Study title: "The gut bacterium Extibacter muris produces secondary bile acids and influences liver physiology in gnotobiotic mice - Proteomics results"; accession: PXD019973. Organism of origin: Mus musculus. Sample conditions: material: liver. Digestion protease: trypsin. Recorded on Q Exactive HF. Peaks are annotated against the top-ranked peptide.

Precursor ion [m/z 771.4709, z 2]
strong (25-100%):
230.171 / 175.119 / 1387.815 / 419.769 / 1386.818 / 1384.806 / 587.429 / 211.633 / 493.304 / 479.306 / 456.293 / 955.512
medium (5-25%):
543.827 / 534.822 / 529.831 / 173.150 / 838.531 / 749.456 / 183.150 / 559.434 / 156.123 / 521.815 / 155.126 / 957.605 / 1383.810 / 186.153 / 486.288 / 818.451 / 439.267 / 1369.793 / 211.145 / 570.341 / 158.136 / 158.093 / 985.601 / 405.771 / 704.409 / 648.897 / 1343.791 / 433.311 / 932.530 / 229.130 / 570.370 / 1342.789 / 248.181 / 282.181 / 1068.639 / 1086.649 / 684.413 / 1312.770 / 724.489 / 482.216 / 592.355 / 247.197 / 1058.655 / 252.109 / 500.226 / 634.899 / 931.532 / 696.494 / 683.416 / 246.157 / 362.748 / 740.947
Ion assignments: 158.09 is y1-NH3; 175.12 is y1; 229.13 is y2-NH3; 230.17 is tag ion; 246.16 is y2; 282.18 is int(PLA); 439.27 is y4-NH3; 456.29 is y4; 493.30 is b4^2+; 500.23 is int(HNFT); 534.82 is b5-H2O^2+; 543.83 is b5^2+; 559.43 is a1; 587.43 is b1; 592.36 is b6^2+; 648.90 is b7^2+; 684.41 is b8^2+; 696.49 is a2; 704.41 is y6; 724.49 is b2; 818.45 is y7; 838.53 is b3; 955.51 is y8; 957.61 is a4; 985.60 is b4; 1058.66 is a5; 1068.64 is b5-H2O; 1086.65 is b5
Candidate sequences:
1. (tmt)-K(tmt)HNFTPLAR (high, 99%)
Elemental formula: C65[13C]8H118N18[15N]2O16
Error: +1.9 ppm
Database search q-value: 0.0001
From protein: 3-ketoacyl-CoA thiolase, mitochondrial (Acaa2, Q8BWT1)
Position in protein: 270-278
Precursor neutral mass: 1540.927 Da
Order taken from the database: none